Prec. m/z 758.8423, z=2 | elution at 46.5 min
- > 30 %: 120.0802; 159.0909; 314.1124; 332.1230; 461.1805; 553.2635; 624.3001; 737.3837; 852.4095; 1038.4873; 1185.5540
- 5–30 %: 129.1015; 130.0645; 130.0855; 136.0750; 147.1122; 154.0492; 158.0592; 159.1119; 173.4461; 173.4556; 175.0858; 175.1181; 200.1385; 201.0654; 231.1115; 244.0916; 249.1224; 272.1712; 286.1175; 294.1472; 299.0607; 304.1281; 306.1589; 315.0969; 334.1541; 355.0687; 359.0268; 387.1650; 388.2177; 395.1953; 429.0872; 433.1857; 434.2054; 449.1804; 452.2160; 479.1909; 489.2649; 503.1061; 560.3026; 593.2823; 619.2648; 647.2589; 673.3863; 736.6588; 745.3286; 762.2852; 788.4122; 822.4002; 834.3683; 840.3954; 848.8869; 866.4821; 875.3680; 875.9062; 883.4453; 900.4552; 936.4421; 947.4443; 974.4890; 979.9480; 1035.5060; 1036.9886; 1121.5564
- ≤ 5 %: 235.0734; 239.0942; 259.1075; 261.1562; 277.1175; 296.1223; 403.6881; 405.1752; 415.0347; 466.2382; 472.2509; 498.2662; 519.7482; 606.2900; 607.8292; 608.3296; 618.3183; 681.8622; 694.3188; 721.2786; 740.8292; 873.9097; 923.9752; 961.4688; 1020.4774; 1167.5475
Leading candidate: EW[Oxidation]FWDLATGTM[Oxidation]K
Certainty: 90%
Mods: oxidation on W2 and oxidation on M11; Elemental formula: C70H97N15O21S; Precursor mass error: -0.2 ppm; Explained intensity: 69%; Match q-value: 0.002; Protein: Hemopexin (HPX, P02790); Residues: 167-178; Measured neutral mass: 1515.670 Da; Residues the ladder does not order: none
Peak labels:
- y8, 852.41
- y9, 1038.49
- y10, 1185.55
- b2, 332.12
- immonium F, 120.08
- y6, 624.30
- b2-18, 314.11
- y5, 553.26
- y7, 737.38
- b3-18, 461.18
- immonium W, 159.09
- a2, 304.13
- b5-18, 762.29
- y8-64, 788.41
- y4, 452.22
- y9-64, 974.49
- b4-18, 647.26
- y10-64, 1121.56
- b3, 479.19
- internal-FWD, 449.18
- y1-18, 129.10
- internal-FW, 334.15
- y6-64, 560.30
- y1, 147.11
- y5-64, 489.26
- y2, 294.15
- y10^2+, 593.28
- y7-64, 673.39
- b6-18, 875.37
- y4-64, 388.22
- y1-17, 130.09
- internal-FW-28, 306.16
- y3, 395.20
- y4-18, 434.21
- y6-18, 606.29
- y9-18, 1020.48
- y11^2+, 694.32
- y9^2+, 519.75
- y10-18, 1167.55
- y2-17, 277.12

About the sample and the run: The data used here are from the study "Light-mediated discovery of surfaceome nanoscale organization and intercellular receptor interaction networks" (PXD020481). Sample conditions: organism: Homo sapiens; material: purified holo-transferrin coupled to thiorhodamine singlet oxygen generator; biocytin-hydrazide: none; method: nanoLC reversed phase C18, Orbitrap Fusion Lumos, data-dependent acquisition. The proteins were cleaved with trypsin. Precursor fragmentation: HCD.